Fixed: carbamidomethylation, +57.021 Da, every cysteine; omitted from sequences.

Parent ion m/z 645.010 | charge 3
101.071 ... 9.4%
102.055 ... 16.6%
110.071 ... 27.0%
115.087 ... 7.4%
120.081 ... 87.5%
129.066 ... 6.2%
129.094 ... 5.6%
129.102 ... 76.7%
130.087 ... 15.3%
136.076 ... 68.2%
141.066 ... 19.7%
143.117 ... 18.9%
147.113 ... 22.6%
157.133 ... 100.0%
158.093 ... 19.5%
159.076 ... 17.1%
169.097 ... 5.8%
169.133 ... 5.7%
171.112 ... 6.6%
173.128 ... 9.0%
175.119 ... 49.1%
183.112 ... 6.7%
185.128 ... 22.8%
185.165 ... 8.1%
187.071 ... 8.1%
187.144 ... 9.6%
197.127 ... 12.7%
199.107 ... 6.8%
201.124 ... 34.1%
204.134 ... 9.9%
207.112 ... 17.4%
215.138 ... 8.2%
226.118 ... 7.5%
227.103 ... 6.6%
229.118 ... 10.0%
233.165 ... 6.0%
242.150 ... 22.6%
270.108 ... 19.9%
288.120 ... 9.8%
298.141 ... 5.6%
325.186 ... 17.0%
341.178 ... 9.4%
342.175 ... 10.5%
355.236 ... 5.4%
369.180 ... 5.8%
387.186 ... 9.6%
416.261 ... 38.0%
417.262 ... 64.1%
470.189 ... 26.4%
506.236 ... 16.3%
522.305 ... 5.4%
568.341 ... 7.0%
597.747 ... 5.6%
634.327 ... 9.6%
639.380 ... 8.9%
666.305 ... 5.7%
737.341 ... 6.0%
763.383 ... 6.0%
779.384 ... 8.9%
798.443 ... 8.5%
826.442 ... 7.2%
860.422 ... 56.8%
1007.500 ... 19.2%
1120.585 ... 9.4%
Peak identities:
147.113 → y1
204.134 → y2
506.236 → y5
634.327 → y6
763.383 → y7
860.422 → y8
1007.500 → y9
1120.585 → y10
185.128 → b2
242.150 → b3
129.102 → y1-H2O
130.087 → y1-NH3
325.186 → b4-H2O
157.133 → a2
270.108 → internal GTE-H2O
288.120 → internal GTE
387.186 → internal GTEV
102.055 → imm(E)
120.081 → imm(F)
Proposed peptide: ALGTEVIQ[+0.9840]LFPEKGNMGK
Confidence: favoured
Could also be: ALGTEVIQLFPEKGNMGK via the M+1 peak (outside chance)
Either deamidation, or the instrument picked a heavier isotope.
Taxon: Homo sapiens | Observed mass: 1932.008 Da

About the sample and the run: The sample comes from Homo sapiens. Digested with trypsin. Fragmentation | HCD.